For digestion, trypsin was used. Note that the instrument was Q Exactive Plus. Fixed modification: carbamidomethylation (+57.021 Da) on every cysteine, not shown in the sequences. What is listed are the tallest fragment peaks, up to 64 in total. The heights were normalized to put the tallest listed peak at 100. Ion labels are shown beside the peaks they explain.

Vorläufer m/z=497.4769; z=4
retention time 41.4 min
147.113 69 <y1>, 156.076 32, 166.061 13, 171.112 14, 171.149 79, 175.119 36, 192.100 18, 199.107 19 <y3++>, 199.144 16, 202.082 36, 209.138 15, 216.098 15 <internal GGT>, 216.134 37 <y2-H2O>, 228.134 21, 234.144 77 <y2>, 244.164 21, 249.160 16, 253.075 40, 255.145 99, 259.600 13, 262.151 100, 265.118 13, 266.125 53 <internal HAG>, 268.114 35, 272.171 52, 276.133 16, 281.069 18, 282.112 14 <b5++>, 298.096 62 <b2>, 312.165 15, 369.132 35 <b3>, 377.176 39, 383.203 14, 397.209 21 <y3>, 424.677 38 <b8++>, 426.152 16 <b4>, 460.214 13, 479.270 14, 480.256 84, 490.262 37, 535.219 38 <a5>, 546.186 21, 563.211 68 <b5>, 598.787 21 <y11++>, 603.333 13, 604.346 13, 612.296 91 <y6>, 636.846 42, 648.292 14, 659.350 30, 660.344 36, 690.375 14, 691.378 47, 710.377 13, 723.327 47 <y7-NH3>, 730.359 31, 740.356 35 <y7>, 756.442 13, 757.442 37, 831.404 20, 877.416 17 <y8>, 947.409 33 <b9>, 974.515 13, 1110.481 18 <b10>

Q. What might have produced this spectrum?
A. CHAGHLN[Deamidated]GVYHQGGTYSK (confidence 0.95)

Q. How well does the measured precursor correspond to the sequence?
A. Computed m/z 497.4773, giving -0.9 ppm error.

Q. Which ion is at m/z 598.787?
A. The annotation at m/z 598.787 is y11++, which stands for the last 11 residues (GVYHQGGTYSK), charge 2+.

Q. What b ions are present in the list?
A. b2, b3, b4, b5, b8, b9 and b10.

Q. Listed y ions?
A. y1, y2, y3, y6, y7, y8 and y11.